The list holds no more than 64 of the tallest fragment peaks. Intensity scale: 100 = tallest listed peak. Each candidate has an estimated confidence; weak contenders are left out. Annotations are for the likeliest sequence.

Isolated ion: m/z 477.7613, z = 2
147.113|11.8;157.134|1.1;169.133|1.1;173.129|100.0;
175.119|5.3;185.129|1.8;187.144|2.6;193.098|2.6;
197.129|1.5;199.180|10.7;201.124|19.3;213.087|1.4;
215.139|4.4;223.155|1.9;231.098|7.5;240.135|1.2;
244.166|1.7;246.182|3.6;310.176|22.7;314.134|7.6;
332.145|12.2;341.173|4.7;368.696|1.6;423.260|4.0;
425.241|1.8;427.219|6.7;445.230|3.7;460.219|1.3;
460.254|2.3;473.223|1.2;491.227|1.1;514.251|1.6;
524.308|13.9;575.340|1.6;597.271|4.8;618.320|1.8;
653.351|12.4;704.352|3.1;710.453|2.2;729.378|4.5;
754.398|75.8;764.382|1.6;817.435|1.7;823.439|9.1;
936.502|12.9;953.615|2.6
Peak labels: 147.113 (y1), 310.176 (y2), 423.260 (y3), 524.308 (y4), 653.351 (y5), 754.398 (y6), 201.124 (b2), 368.696 (y6-H2O^2+), 425.241 (y7-H2O^2+), 514.251 (b5-H2O), 173.129 (a2), 187.144 (int. LT-CO), 197.129 (int. LT-H2O), 213.087 (int. TE-H2O), 215.139 (int. LT), 231.098 (int. TE), 314.134 (int. TET-H2O), 332.145 (int. TET), 445.230 (int. LTET)
ID: SLTETIYK
Conf.: 0.99
Other possibilities: none found
Modifications: none | Elemental formula: C43H71N9O15 | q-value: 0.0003 | From protein: 7SK snRNA methylphosphate capping enzyme (Mepce, Q8K3A9) | Observed mass: 953.508 Da | Residues whose order the peaks leave open: S1-L2

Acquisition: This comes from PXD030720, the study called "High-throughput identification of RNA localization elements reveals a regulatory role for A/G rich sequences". Organism(s): Mus musculus. Recorded for this sample: material: RNA pull-down eluate from differentiated neuronal cell lysate; extract: desthiobiotinylated RNA affinity purification. Protease for the digest: trypsin. Instrument: Q Exactive HF. The software merged each recognised isotope cluster into one peak at charge 1.